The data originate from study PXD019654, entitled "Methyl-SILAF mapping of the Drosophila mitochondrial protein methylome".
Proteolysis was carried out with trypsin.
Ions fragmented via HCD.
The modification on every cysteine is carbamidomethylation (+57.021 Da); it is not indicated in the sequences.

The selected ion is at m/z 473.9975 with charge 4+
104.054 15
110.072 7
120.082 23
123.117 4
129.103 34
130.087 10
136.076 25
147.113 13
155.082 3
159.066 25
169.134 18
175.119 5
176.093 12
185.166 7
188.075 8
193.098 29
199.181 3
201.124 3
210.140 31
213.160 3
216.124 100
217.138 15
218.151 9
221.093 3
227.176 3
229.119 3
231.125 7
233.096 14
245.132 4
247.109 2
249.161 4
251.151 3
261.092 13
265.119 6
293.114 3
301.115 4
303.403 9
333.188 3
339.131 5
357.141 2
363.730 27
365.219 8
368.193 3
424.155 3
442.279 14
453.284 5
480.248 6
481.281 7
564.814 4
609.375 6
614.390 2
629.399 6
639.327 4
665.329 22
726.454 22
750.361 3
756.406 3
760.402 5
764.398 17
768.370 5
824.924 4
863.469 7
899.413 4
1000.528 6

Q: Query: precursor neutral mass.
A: Using (m/z − 1.00728) × 4, the mass is 1891.961 Da.

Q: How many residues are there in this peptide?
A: 16 residues long.

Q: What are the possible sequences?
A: IMEYLDKHVVGQDFAK (firm, 99%)

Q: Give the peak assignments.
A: 147.113 y1 +K, 218.151 y2 +A, 365.219 y3 +F, 480.248 y4 +D, 665.329 y6 +GQ, 764.398 y7 +V, 863.469 y8 +V, 1000.528 y9 +H, 564.814 y10^2 +K, 760.402 y13^2 +YLD, 824.924 y14^2 +E, 245.132 b2 +IM, 129.103 y1-H2O, 130.087 y1-NH3, 201.124 y2-NH3, 217.138 a2, 301.115 internal-GQD, 424.155 internal-MEY, 104.054 M immonium, 110.072 H immonium, 120.082 F immonium, 136.076 Y immonium